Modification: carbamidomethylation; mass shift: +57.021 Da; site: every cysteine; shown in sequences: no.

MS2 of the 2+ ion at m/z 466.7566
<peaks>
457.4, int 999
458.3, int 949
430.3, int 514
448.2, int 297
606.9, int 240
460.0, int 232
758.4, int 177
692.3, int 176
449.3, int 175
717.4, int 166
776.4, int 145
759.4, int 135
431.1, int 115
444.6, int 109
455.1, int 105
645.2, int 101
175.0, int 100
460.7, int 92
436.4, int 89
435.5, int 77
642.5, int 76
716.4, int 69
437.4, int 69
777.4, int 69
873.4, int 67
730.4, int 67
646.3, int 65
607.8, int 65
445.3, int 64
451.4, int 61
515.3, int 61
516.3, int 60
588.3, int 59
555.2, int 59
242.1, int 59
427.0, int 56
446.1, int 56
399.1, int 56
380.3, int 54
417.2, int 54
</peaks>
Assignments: y1 +R (175.0) | y7 (776.4) | b5 (588.3) | b6 +G (645.2) | b7 +L (758.4) | y5-H2O (515.3) | a7 (730.4) | parent-H2O 2+ (457.4) | y7 isotope (777.4)
Peptide call: RGWTSGLR
Estimated probability: 0.99
Chemical formula: C40H65N15O11 | Calculated mass: 931.4988 Da | Intensity explained: 28% | Bond coverage: 4 of 7 | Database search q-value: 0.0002 | Protein match: MPN domain-containing protein (CHLRE_01g011500v5, A0A2K3E5K0) | Protein positions: 224-231

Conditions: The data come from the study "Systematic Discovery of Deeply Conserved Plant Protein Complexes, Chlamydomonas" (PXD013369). Sample organism: Chlamydomonas reinhardtii. Sample conditions: run type: fraction series; strain: UTEX 2337 (cell wall-less); material: whole cells; extract: nuclear extract (CelLytic PN kit); method: size exclusion fractionation (BioSep-SEC-s4000), Orbitrap Fusion; fraction: 14. The peptides result from digestion with trypsin. Fragments were measured at unit resolution, so match them within 0.5 m/z.